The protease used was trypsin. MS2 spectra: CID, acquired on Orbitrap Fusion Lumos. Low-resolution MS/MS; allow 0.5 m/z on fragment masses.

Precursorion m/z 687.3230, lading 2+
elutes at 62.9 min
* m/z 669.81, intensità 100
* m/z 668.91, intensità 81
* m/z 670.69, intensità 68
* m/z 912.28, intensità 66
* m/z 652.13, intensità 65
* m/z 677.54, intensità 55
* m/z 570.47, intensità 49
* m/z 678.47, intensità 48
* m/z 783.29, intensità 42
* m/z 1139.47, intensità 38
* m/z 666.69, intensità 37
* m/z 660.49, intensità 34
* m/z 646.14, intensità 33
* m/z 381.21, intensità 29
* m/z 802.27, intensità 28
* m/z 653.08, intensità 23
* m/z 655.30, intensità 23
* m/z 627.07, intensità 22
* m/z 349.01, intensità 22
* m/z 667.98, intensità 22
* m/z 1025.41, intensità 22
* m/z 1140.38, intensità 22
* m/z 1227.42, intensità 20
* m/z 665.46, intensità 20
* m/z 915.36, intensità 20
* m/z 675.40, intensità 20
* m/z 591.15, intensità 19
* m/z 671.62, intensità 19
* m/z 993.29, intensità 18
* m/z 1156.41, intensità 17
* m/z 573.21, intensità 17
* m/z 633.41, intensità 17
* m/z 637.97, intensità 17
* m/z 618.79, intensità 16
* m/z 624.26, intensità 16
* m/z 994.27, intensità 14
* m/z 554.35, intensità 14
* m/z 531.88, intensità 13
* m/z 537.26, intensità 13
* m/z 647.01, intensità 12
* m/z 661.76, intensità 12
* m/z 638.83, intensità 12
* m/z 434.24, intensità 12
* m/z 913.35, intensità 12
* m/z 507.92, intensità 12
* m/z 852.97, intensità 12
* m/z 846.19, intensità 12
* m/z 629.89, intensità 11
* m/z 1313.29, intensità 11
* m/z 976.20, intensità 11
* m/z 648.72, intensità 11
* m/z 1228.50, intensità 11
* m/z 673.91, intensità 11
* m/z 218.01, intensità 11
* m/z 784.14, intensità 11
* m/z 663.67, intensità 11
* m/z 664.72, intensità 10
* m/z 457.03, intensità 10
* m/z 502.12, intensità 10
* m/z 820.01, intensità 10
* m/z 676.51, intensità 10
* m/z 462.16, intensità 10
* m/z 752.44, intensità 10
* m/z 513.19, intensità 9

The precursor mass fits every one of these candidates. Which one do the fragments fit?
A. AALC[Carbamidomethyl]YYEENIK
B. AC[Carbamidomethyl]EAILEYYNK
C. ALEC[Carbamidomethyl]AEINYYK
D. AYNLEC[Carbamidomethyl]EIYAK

D.

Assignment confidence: 0.99
Fragment ions:
y7 912.28
y10++ 652.13
y9++ 570.47
y6 783.29
y9 1139.47
y3 381.21
b3 349.01
y8 1025.41
y9 M+1 1140.38
b10 1227.42
b5 591.15
b8 993.29
b9 1156.41
b5-H2O 573.21
a4 434.24
y7 M+1 913.35
b10 M+1 1228.50
y2 218.01
y6 M+1 784.14
b4 462.16
y8++ 513.19